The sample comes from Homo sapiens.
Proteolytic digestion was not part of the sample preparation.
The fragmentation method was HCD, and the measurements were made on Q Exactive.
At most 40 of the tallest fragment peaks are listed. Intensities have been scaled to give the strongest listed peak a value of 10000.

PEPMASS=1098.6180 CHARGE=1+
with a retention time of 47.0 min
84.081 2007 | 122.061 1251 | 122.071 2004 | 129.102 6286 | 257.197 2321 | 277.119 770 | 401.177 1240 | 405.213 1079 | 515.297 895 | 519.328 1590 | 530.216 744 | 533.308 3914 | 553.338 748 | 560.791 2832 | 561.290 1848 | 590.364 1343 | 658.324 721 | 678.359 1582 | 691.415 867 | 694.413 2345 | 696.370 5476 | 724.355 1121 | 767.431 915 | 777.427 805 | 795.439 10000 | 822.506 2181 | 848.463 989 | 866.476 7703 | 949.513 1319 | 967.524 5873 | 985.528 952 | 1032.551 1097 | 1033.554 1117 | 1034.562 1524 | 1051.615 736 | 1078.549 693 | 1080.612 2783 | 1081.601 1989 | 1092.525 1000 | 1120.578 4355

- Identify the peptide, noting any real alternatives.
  {"FEKKYVATL": "very high"}

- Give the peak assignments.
  795.439	b6
866.476	b7
967.524	b8
696.370	b5
533.308	b4
1080.612	prec-H2O
694.413	y6
257.197	int. KK
822.506	y7
84.081	Imm-K-NH3
1081.601	prec-NH3
519.328	int. KKYV
678.359	b5-H2O
949.513	b8-H2O
405.213	b3
848.463	b7-H2O
515.297	b4-H2O
777.427	b6-H2O
277.119	b2

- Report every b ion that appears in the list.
  b2, b3, b4, b5, b6, b7 and b8.

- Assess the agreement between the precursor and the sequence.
  Taking 1098.6194 as the calculated m/z, the error equals -1.2 ppm.

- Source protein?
  GTP-binding nuclear protein Ran (RAN, P62826), residues 35 to 43.

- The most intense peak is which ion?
  m/z 795.439 is assigned as b6, that is, the first 6 residues (FEKKYV), charge 1+.